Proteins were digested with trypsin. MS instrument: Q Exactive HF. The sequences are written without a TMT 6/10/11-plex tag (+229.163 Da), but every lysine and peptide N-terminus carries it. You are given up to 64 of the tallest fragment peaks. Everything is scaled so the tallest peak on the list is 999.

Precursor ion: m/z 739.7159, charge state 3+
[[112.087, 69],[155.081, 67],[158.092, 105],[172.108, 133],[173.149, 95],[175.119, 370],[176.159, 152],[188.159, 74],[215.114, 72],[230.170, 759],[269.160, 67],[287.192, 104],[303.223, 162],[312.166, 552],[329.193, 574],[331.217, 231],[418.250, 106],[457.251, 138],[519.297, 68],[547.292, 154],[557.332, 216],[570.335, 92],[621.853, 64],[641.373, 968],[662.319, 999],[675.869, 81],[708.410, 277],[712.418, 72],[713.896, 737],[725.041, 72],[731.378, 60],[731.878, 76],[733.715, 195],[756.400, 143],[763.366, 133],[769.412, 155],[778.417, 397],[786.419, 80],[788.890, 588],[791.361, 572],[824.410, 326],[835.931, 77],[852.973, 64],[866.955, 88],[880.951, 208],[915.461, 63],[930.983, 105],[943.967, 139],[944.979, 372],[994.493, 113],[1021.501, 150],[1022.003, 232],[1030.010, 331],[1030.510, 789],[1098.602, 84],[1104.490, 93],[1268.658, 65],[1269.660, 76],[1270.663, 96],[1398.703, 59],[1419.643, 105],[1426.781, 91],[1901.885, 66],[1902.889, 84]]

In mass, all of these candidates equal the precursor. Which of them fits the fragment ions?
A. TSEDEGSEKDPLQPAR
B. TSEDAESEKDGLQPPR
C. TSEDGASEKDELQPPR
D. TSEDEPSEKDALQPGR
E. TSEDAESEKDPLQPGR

The answer is TSEDEPSEKDALQPGR, option D.

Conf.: 99%
Ions assigned: 112.09: imm R-NH3, 155.08: int. PG, 158.09: y1-NH3, 175.12: y1, 215.11: y2-NH3, 230.17: whole tag, 303.22: a1, 312.17: y3-NH3, 329.19: y3, 331.22: b1, 418.25: b2, 457.25: y4, 519.30: a3, 547.29: b3, 557.33: y8^2+, 570.34: y5, 621.85: y9^2+, 641.37: y6, 662.32: b4, 713.90: y11^2+, 731.38: b9^2+, 731.88: b9^2+ M+1, 733.72: prec-H2O^3+, 756.40: y7, 763.37: a5, 769.41: y12-H2O^2+, 778.42: y12^2+, 786.42: int. PSEKD, 788.89: b10^2+, 791.36: b5, 824.41: b11^2+, 835.93: y13^2+, 880.95: b12^2+, 943.97: y15^2+, 944.98: b13^2+, 1104.49: b8, 1426.78: y11